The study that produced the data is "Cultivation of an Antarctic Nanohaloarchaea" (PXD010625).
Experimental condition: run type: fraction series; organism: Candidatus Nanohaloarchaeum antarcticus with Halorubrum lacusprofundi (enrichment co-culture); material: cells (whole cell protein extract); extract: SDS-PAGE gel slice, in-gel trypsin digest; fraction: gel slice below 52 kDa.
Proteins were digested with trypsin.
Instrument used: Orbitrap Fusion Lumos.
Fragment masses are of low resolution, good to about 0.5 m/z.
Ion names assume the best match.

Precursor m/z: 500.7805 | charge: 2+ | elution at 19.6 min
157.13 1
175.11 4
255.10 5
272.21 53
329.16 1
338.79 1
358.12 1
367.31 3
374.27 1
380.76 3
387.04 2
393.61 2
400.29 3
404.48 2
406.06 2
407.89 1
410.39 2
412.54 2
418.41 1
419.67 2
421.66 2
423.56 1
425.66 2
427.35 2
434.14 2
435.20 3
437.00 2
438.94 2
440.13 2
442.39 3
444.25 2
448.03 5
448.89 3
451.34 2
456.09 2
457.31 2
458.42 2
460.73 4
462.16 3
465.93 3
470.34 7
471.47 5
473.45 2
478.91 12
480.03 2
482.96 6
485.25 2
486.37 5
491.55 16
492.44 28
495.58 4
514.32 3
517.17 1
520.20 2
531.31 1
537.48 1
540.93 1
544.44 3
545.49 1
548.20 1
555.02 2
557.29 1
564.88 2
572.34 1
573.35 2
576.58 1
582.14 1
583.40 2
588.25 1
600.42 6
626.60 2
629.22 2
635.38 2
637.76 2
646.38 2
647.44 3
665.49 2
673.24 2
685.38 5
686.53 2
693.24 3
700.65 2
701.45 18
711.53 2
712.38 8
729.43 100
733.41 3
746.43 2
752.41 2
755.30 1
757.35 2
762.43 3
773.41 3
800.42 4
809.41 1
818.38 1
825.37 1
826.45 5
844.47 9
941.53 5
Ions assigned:
m/z 175.11: y1
m/z 272.21: y2
m/z 573.35: y5
m/z 773.41: y7
m/z 844.47: y8
m/z 600.42: b6
m/z 729.43: b7
m/z 712.38: b7-NH3
m/z 400.29: a4
m/z 701.45: a7
m/z 491.55: prec-H2O++
Likeliest peptide: RATVTAEPR (high)
Mods: none
Calculated mass: 999.5461 Da
Mass error: +0.3 ppm
Intensity explained: 48%
Order taken from the database: T3-V4, T5-A6